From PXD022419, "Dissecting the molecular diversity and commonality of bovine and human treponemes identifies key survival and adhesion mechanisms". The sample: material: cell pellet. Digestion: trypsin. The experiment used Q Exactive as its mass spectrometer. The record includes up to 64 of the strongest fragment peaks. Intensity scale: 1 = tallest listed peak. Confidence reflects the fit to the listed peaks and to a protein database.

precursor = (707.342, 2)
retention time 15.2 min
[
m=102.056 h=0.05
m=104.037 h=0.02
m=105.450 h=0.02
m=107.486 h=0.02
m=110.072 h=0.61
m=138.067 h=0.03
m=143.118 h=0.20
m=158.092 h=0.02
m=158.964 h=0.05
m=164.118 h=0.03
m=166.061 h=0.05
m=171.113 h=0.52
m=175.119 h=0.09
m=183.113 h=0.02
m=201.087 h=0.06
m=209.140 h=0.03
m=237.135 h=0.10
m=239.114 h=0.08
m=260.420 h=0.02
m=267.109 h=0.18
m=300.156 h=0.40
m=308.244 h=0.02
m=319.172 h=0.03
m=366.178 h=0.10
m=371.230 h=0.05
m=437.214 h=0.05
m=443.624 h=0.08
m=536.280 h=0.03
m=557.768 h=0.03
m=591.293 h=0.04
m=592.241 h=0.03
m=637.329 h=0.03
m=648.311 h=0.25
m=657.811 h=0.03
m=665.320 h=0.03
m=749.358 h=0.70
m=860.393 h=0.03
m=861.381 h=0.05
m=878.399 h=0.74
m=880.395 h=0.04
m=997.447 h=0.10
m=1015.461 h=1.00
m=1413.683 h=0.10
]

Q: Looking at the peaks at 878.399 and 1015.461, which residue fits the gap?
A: For a gap of 137.062, the match is histidine (H), with residue mass 137.059.

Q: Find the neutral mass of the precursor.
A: Evaluating 2 × (m/z − 1.00728) gives 1412.669 Da.

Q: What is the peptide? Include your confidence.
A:
- VAEVHETGGNTGSR | confident

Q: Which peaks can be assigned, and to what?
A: 1015.461 -> y(10), 878.399 -> y(9), 749.358 -> y(8), 110.072 -> immonium H, 171.113 -> b(2), 300.156 -> b(3), 648.311 -> y(7), 143.118 -> a(2), 267.109 -> internal HE, 997.447 -> y(10)-H2O, 366.178 -> y(8)-H2O++, 237.135 -> internal VH, 1413.683 -> precursor, 175.119 -> y(1), 239.114 -> internal HE-CO, 201.087 -> internal AE, 102.056 -> immonium E, 861.381 -> y(9)-NH3, 437.214 -> internal AEVH, 591.293 -> y(6), 319.172 -> y(3), 209.140 -> internal VH-CO, 860.393 -> y(9)-H2O, 637.329 -> a(6), 657.811 -> y(13)++, 557.768 -> y(11)++, 665.320 -> b(6), 536.280 -> b(5), 158.092 -> y(1)-NH3

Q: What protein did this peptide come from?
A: phenylalanine--tRNA ligase (pheS, A0A0B7GVG9, Treponema phagedenis), residues 328 to 341.

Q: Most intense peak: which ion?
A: The peak at m/z 1015.461 is y(10): the last 10 residues (HETGGNTGSR), charge 1+.